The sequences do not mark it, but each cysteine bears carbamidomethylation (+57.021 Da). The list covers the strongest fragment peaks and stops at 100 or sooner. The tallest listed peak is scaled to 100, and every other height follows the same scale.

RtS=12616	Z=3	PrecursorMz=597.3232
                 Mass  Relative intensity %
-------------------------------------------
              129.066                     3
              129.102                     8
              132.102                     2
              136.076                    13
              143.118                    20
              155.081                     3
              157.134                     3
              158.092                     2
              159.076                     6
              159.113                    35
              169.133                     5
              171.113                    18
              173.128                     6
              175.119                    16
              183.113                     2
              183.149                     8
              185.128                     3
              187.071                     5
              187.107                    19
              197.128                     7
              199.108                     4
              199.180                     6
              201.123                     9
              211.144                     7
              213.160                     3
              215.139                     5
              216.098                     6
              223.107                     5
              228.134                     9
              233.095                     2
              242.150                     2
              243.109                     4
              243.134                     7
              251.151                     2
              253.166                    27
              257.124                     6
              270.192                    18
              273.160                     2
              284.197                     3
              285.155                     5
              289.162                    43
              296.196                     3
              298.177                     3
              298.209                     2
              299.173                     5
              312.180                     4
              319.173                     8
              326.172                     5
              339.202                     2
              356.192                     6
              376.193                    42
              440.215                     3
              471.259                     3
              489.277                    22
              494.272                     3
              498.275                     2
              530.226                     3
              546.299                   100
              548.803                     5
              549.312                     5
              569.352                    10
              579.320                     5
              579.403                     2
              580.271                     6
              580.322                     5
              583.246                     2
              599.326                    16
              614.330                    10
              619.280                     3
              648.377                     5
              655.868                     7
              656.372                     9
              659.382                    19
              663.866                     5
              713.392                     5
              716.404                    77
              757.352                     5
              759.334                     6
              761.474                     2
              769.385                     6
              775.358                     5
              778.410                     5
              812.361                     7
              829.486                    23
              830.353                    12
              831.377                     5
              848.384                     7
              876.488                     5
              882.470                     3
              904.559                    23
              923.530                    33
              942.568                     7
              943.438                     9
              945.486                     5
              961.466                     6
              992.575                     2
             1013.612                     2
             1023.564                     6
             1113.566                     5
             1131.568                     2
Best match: SVMTEAGTALLGIGIGSGR (confidence 0.99)
Mods: none
Calculated mass: 1788.9404 Da
Error: +4.1 ppm
Matched intensity: 49%
Bond coverage: 12 of 18
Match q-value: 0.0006
Measured neutral mass: 1788.948 Da
Assignments:
| m/z | ion |
|---|---|
| 546.299 | y6 |
| 716.404 | y8 |
| 376.193 | y4 |
| 159.113 | a2 |
| 829.486 | y9 |
| 489.277 | y5 |
| 143.118 | internal LG-28 |
| 187.107 | b2 |
| 659.382 | y7 |
| 171.113 | internal LG |
| 175.119 | y1 |
| 228.134 | internal GIG |
| 319.173 | y3 |
| 942.568 | y10 |
| 848.384 | b9 |
| 159.076 | internal GT |
| 961.466 | b10 |
| 759.334 | b8-18 |
| 549.312 | y12-17(2+) |
| 1113.566 | b12-18 |
| 185.128 | internal AL |
| 157.134 | internal AL-28 |
| 530.226 | b5-18 |
| 129.066 | internal AG |
| 284.197 | internal LLG |
| 619.280 | b6 |
| 1013.612 | y11 |
| 158.092 | y1-17 |
| 298.209 | internal ALL |
| 233.095 | internal MT |
| 1131.568 | b12 |

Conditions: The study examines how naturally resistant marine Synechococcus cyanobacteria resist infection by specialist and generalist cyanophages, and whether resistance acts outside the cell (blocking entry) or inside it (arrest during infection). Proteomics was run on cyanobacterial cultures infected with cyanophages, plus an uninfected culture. Sample details: organism: Synechococcus; treatment: cyanophage infection. enzyme=trypsin. The fragmentation method was HCD, and the measurements were made on Q Exactive.